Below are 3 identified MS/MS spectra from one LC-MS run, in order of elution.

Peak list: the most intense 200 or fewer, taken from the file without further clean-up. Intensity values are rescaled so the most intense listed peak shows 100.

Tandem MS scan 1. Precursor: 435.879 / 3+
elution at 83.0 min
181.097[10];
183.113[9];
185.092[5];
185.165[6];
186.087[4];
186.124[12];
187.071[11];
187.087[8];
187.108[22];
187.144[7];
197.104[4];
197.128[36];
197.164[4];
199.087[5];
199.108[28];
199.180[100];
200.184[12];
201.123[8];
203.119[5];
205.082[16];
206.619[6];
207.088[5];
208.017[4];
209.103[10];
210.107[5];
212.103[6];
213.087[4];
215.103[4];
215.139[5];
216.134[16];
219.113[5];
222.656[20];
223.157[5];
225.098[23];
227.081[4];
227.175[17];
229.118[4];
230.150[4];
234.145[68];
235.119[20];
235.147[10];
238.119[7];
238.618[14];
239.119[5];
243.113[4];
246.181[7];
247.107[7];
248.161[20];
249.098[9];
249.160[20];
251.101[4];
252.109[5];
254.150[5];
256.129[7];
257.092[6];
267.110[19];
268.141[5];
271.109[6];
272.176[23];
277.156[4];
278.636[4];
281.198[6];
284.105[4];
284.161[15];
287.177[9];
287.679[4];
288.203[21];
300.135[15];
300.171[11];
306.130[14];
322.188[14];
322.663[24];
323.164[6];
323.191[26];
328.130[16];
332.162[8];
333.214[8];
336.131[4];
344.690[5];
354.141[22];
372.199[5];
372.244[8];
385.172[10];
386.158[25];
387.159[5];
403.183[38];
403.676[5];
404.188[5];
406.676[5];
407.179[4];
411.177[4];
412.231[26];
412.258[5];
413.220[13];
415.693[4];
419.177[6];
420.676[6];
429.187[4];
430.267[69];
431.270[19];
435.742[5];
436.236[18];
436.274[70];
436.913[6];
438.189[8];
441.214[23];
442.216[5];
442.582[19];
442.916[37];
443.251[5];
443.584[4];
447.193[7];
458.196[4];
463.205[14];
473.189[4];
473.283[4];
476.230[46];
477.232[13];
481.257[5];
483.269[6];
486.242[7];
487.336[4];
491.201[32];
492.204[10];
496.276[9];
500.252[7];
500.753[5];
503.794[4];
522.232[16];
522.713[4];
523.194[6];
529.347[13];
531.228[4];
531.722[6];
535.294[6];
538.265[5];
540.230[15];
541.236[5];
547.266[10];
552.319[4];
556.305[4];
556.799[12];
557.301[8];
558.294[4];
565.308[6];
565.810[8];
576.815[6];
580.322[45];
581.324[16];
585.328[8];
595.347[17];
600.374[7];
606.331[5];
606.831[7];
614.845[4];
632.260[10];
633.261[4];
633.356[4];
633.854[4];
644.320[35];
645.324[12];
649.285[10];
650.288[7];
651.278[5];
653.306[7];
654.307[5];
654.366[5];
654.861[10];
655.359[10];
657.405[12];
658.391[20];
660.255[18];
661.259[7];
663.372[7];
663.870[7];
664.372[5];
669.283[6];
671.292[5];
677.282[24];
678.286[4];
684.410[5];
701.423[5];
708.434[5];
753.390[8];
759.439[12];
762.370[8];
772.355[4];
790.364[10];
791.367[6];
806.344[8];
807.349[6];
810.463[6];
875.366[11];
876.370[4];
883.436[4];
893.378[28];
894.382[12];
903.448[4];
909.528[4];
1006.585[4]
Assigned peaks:
y2-H2O 187.07
a2 199.18
a2 M+1 200.18
y2 205.08
b2 227.18
y3 306.13
y4-H2O 385.17
y4 403.18
y7^2+ 403.68
y4 M+1 404.19
y8-H2O^2+ 438.19
y8^2+ 447.19
y5-H2O 522.23
y9-H2O^2+ 531.23
y9^2+ 540.23
y6-H2O 651.28
y6 669.28
y7 806.34
y7 M+1 807.35
y8-H2O 875.37
y8-H2O M+1 876.37
y8 893.38
y8 M+1 894.38
b7 903.45
Best match: LLWSHEHPTGE (99%)
Protein: NAD kinase (nadK, Q8KG83)
Residues: 273-283
Organism: Chlorobaculum tepidum
Observed mass: 1304.615 Da

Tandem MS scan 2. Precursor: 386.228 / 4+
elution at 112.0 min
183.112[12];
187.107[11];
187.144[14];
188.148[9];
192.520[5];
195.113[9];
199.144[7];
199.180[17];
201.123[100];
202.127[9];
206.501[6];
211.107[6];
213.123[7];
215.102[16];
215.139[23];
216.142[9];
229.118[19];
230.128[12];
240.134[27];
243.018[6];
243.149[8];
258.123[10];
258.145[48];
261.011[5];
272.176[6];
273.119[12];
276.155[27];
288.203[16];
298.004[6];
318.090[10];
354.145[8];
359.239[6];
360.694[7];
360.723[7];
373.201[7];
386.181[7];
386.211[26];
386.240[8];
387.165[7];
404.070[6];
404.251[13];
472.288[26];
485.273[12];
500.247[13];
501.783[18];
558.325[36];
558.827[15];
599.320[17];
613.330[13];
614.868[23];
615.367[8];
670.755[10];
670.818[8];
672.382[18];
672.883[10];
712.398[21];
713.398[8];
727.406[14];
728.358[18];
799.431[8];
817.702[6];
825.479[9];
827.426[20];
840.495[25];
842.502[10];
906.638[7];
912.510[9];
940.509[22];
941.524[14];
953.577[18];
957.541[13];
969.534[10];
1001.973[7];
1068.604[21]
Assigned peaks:
b2 199.14
y2-H2O 258.15
y2 276.16
y3-H2O 386.24
internal DRD 387.17
y3 404.25
internal LDRD 500.25
y8^2+ 501.78
y9^2+ 558.33
y9^2+ M+1 558.83
y10^2+ 614.87
y10^2+ M+1 615.37
y11^2+ 672.38
y11^2+ M+1 672.88
Best match: VVDLLDRDVLKEK (99%)
Protein: Adenylosuccinate synthetase (purA, Q8KAK6)
Residues: 159-171
Organism: Chlorobaculum tepidum
Observed mass: 1540.883 Da

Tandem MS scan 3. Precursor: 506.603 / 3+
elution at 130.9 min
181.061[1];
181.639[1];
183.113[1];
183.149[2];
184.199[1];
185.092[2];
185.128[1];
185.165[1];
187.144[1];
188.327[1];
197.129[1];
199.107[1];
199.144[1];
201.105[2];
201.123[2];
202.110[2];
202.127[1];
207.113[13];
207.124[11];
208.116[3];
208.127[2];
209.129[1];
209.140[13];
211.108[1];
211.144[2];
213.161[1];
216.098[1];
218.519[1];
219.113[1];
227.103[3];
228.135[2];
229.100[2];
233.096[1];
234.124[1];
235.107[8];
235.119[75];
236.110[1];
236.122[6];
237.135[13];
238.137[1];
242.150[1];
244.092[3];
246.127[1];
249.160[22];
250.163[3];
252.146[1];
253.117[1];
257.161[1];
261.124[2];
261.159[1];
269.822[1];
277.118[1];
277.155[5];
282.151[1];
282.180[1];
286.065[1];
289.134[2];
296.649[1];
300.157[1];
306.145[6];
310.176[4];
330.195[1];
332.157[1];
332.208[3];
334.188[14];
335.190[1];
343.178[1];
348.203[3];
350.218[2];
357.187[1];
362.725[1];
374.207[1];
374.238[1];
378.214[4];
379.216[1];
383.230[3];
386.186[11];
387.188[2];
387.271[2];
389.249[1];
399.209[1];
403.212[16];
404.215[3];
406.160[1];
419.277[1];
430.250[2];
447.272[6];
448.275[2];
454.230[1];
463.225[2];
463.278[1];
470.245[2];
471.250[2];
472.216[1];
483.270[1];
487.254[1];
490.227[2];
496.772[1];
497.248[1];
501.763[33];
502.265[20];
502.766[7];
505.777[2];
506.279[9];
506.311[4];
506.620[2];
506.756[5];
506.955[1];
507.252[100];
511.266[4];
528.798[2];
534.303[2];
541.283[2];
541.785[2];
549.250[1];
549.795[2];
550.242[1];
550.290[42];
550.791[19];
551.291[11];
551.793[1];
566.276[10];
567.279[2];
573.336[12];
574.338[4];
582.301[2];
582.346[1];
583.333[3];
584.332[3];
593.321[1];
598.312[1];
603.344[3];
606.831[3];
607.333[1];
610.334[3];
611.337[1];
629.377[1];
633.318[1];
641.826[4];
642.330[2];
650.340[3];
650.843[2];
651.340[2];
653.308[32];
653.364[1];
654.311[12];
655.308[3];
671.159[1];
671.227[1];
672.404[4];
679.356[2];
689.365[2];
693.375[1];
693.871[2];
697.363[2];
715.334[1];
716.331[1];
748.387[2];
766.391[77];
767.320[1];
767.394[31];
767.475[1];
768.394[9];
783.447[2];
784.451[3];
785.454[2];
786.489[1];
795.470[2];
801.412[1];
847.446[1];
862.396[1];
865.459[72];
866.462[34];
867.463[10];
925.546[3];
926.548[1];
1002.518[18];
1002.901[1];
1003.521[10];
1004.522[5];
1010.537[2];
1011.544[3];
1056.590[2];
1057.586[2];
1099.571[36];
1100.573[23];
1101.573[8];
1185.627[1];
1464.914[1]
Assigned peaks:
internal LS-H2O 183.11
internal LP-CO 183.15
internal VL-CO 185.17
internal PM-CO 201.11
internal LS 201.12
y3^2+ 202.11
internal PH-CO 207.12
internal PH-CO M+1 208.13
internal HV-CO 209.14
internal LP 211.14
internal VL 213.16
internal PM 229.10
internal PH 235.12
internal PH M+1 236.12
internal HV 237.14
internal HV M+1 238.14
internal YL-CO 249.16
internal YL-CO M+1 250.16
internal YP 261.12
internal YL 277.16
y2-NH3 289.13
b3 306.15
internal PHV 334.19
internal PHV M+1 335.19
internal LPH 348.20
internal HVL 350.22
internal YLP 374.21
y3-NH3 386.19
y3-NH3 M+1 387.19
y3 403.21
y3 M+1 404.22
internal LPHV 447.27
internal LPHV M+1 448.28
y8^2+ 501.76
y8^2+ M+1 502.27
y8^2+ M+2 502.77
internal YLPH 511.27
internal PHVLS 534.30
y9-H2O^2+ 541.28
y9-H2O^2+ M+1 541.79
y4-NH3 549.25
y9^2+ 550.29
y9^2+ M+1 550.79
y9^2+ M+2 551.29
y9^2+ M+3 551.79
y4 566.28
y4 M+1 567.28
y5 653.31
y5 M+1 654.31
y11-H2O^2+ 679.36
internal PHVLSY 697.36
y6-H2O 748.39
y6 766.39
y6 M+1 767.39
y6 M+2 768.39
y7-H2O 847.45
y7 865.46
y7 M+1 866.46
y7 M+2 867.46
y8 1002.52
y8 M+1 1003.52
y8 M+2 1004.52
y9 1099.57
y9 M+1 1100.57
y9 M+2 1101.57
Best match: AAYLPHVLSYPMR (99%)
Protein: Heterodisulfide reductase, subunit A (hdrA-1, Q8KE26)
Residues: 132-144
Organism: Chlorobaculum tepidum
Observed mass: 1516.787 Da
Likely also present: FSIASPESILAHSR (3+), giving b2 235.11, y3 399.21, y4 470.25, y5 583.33, y7 783.45

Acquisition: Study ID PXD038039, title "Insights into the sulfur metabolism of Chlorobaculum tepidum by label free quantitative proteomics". organism=Chlorobaculum tepidum TLS. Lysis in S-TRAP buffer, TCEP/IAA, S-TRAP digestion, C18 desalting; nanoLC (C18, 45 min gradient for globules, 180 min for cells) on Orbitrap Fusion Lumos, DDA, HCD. Sample details: material: whole cell lysate; time: 40 hours post incubation. The proteins underwent trypsin digestion. MS2 fragmentation method: HCD.